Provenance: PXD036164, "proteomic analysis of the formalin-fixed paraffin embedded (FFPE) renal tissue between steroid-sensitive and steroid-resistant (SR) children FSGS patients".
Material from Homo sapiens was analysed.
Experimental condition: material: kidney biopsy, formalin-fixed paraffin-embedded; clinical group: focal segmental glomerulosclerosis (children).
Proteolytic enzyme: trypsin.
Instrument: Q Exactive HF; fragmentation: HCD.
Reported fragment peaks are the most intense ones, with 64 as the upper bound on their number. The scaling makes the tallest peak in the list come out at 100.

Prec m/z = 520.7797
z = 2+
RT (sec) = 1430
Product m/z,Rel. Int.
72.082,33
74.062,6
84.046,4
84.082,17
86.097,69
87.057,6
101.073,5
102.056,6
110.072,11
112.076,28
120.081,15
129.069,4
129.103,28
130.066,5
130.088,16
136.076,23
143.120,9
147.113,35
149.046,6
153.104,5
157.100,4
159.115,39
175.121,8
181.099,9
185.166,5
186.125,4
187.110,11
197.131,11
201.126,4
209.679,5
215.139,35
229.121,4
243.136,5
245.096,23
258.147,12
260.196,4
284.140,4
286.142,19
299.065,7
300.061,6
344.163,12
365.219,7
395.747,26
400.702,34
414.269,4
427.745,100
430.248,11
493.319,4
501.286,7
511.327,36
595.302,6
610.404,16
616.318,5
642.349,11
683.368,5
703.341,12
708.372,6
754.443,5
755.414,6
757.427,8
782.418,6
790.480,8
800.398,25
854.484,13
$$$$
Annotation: no assignments
Interpretation: unknown
Measured neutral mass: 1039.545 Da